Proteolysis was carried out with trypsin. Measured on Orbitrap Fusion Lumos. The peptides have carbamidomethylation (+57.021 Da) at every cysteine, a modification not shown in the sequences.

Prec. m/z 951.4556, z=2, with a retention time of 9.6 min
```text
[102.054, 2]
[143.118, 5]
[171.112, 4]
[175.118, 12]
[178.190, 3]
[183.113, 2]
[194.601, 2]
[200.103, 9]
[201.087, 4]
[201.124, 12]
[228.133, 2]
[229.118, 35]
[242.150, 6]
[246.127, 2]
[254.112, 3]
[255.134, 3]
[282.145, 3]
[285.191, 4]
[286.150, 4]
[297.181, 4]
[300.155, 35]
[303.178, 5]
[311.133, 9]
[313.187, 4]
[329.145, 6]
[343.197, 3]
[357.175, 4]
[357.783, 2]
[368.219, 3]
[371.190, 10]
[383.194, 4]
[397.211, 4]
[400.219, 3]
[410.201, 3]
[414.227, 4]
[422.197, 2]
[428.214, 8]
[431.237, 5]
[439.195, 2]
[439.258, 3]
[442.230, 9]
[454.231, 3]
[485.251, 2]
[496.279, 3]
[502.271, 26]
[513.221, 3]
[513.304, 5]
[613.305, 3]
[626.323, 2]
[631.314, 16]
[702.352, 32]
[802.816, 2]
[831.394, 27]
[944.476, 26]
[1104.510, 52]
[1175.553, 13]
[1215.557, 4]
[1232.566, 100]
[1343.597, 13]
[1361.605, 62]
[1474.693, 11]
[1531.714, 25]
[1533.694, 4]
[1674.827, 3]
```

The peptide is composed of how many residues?
Residue count: 18.

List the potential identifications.
VEAAGLEGACLEAEAQQR
Confidence: 99%
Other possibilities: -

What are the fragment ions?
175.118 is y1, 303.178 is y2, 431.237 is y3, 502.271 is y4, 631.314 is y5, 702.352 is y6, 831.394 is y7, 944.476 is y8, 1104.510 is y9, 1175.553 is y10, 1232.566 is y11, 1361.605 is y12, 1474.693 is y13, 1531.714 is y14, 229.118 is b2, 300.155 is b3, 371.190 is b4, 428.214 is b5, 286.150 is y2-NH3, 485.251 is y4-NH3, 613.305 is y5-H2O, 1343.597 is y12-H2O, 282.145 is b3-H2O, 410.201 is b5-H2O, 201.124 is a2, 343.197 is a4, 400.219 is a5, 143.118 is GL-CO internal, 171.112 is GL internal, 200.103 is AQ internal, 201.087 is EA internal, 242.150 is AGL internal, 311.133 is EAQ-H2O internal, 313.187 is AAGL internal, 329.145 is EAQ internal, 357.175 is GLEG internal, 102.054 is Imm-E